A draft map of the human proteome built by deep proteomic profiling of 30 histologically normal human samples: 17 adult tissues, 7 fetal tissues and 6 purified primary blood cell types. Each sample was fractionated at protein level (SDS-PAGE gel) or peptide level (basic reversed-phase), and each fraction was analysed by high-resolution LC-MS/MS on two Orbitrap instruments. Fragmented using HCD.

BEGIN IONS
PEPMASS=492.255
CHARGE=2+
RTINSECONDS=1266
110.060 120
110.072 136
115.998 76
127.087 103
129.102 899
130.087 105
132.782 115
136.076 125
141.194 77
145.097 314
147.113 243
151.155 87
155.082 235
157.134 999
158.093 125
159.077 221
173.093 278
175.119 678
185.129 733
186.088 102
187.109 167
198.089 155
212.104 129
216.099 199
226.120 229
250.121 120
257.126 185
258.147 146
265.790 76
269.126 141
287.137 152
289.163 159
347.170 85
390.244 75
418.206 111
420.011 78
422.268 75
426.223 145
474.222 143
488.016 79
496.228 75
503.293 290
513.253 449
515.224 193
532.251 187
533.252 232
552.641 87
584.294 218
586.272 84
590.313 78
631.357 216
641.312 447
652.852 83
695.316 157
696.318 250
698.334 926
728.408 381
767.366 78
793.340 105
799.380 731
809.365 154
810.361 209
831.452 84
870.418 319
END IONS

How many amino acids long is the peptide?
It has 10 residues.

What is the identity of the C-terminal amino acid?
R, arginine.

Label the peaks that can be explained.
175.12 = y1 +R | 289.16 = y2 +N | 426.22 = y3 +H | 513.25 = y4 +S | 584.29 = y5 +A | 641.31 = y6 +G | 698.33 = y7 +G | 799.38 = y8 +T | 870.42 = y9 +A | 185.13 = b2 +LA | 158.09 = y1-NH3 | 496.23 = y4-NH3 | 157.13 = a2 | 145.10 = AT-CO internal | 155.08 = AT-H2O internal | 159.08 = TG internal | 173.09 = AT internal | 186.09 = GGA internal | 198.09 = TGG-H2O internal | 216.10 = TGG internal | 287.14 = ATGG internal | 110.07 = immonium H

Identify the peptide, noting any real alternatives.
- LATGGASHNR | 0.99

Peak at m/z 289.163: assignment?
The signal at m/z 289.163 corresponds to y2, namely the last 2 residues (NR), charge 1+.

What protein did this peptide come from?
Xylulose kinase (XYLB, O75191), residues 437 to 446.

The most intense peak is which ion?
m/z: 157.134 | Ion: a2 | Description: the first 2 residues (LA), charge 1+, minus CO

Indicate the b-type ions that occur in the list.
b2.